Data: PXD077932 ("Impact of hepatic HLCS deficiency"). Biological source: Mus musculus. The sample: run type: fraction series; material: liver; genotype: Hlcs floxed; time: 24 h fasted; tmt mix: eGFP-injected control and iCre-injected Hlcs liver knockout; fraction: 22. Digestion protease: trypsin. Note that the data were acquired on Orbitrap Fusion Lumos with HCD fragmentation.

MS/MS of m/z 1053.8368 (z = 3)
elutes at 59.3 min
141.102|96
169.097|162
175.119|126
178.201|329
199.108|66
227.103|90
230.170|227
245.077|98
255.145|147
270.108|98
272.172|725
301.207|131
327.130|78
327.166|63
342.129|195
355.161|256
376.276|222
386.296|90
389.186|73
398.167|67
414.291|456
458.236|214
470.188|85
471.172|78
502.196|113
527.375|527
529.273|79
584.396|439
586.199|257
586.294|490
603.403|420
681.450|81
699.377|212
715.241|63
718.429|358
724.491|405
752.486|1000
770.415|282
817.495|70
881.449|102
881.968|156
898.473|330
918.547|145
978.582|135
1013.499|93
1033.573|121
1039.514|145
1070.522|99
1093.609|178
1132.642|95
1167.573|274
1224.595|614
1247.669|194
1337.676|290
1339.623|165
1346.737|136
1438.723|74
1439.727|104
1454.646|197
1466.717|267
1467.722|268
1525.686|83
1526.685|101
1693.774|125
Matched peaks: y1 175.119, y2 272.172, y4 458.236, y5 529.273, y6 586.294, y7 699.377, y8 770.415, y9 898.473, y10 1013.499, y11 1070.522, y12 1167.573, y13 1224.595, y14 1339.623, y15 1454.646, y16 1525.686, y18 1693.774, b1 301.207, b2 414.291, b3 527.375, b4 584.396, b5 681.450, b6 752.486, b8 978.582, b9 1093.609, b11 1337.676, b12 1466.717, y2-NH3 255.145, y9-NH3 881.449, a2 386.296, a6 724.491, a12 1438.723, int PA-CO 141.102, int PA 169.097, int PE-CO 199.108, int PE 227.103, int ED 245.077, int DGP 270.108, int DGPG 327.130, int PED 342.129, int PAAD 355.161, int PGDQ 398.167, int PAADD 470.188, int PEDE 471.172, int PEDED 586.199, int PEDEDE 715.241, tag ion 230.170, a12 13C 1439.727, b12 13C 1467.722, y16 13C 1526.685
Leading candidate: [TMT6plex]-ALLGPAPEDEDEPAADDGPGDQALGAGEPR - near certain
Chemical formula: C130[13C]4H208N35[15N]O52
Calculated monoisotopic mass: 3158.4843 Da
Precursor error: +1.4 ppm
Share of listed intensity explained: 80%
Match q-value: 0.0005
Organism: Mus musculus
Residues the ladder does not order: P7-E8, E10-D11, P13-A14, G27-E28